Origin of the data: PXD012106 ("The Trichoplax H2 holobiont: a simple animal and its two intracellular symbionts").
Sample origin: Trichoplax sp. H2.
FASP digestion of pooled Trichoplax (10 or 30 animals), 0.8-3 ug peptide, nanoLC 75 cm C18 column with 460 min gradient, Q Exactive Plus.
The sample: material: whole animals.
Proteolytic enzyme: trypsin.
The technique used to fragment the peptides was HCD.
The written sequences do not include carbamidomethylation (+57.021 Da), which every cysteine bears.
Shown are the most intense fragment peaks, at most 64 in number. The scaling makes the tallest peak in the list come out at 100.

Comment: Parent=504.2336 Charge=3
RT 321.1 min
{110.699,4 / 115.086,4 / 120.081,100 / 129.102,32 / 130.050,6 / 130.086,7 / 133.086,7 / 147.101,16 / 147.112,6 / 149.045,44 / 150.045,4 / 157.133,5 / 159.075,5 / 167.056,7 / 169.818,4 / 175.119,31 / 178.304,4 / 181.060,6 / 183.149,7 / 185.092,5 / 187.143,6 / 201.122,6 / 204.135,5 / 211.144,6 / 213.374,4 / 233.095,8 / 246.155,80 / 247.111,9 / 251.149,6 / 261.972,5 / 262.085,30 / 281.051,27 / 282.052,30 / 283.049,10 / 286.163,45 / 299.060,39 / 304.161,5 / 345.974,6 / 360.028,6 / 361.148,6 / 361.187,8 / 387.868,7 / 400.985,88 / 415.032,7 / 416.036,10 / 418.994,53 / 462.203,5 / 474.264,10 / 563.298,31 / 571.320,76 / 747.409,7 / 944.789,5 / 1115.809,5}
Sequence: NM[Oxidation]VTSDFEPLDAR [confident]
Molecular formula: C63H99N17O24S; Precursor mass error: +1.3 ppm; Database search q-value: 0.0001; Source protein: Aminopeptidase (TRIADDRAFT_36517, B3S7T8)
Peaks accounted for:
{110.699,4 ? / 115.086,4 ? / 120.081,100 imm. F / 129.102,32 ? / 130.050,6 ? / 130.086,7 ? / 133.086,7 ? / 147.101,16 ? / 147.112,6 ? / 149.045,44 ? / 150.045,4 ? / 157.133,5 ? / 159.075,5 ? / 167.056,7 ? / 169.818,4 ? / 175.119,31 y1 / 178.304,4 ? / 181.060,6 ? / 183.149,7 int. PL-CO / 185.092,5 ? / 187.143,6 ? / 201.122,6 int. VT / 204.135,5 ? / 211.144,6 int. PL / 213.374,4 ? / 233.095,8 ? / 246.155,80 y2 / 247.111,9 int. M[Oxidation]V / 251.149,6 ? / 261.972,5 ? / 262.085,30 b2 / 281.051,27 ? / 282.052,30 ? / 283.049,10 ? / 286.163,45 y5++ / 299.060,39 ? / 304.161,5 ? / 345.974,6 ? / 360.028,6 ? / 361.148,6 b3 / 361.187,8 y3 / 387.868,7 ? / 400.985,88 ? / 415.032,7 ? / 416.036,10 ? / 418.994,53 ? / 462.203,5 b4 / 474.264,10 y4 / 563.298,31 ? / 571.320,76 y5 / 747.409,7 ? / 944.789,5 ? / 1115.809,5 ?}